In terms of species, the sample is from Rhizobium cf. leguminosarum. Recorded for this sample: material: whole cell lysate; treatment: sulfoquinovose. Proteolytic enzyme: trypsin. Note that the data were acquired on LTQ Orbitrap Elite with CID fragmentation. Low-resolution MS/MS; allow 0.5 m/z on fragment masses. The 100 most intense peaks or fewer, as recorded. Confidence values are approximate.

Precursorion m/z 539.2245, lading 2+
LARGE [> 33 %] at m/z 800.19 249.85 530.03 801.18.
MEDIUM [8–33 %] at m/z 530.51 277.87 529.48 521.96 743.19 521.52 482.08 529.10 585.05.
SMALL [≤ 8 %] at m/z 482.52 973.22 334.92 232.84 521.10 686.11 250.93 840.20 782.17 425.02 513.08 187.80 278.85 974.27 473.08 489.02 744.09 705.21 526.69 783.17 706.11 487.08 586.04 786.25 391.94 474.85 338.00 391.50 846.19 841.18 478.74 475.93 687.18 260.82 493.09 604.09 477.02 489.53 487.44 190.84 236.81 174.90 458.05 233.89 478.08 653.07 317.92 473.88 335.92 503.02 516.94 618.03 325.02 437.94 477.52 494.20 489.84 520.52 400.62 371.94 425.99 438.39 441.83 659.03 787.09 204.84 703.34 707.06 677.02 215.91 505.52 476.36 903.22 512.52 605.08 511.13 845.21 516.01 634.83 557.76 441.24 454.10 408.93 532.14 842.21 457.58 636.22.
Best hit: NYGGTC(cam)SYR
P(correct): 99%
Modifications: carbamidomethylation on C6
Chemical formula: C44H64N14O16S
Monoisotopic mass: 1076.4345 Da
Mass error: -0.1 ppm
Intensity explained: 57%
Precursor neutral mass: 1076.434 Da
Order not fixed by the main ion series: Y8-R9
Peaks accounted for: {"249.85": "a2", "277.87": "b2", "334.92": "b3", "338.00": "y2", "391.94": "b4", "425.02": "y3", "425.99": "y3+i", "482.08": "y8(2+)", "530.03": "precursor-18(2+)", "585.05": "y4", "586.04": "y4+i", "686.11": "y5", "687.18": "y5+i", "743.19": "y6", "744.09": "y6+i", "782.17": "y7-18", "800.19": "y7", "801.18": "y7+i"}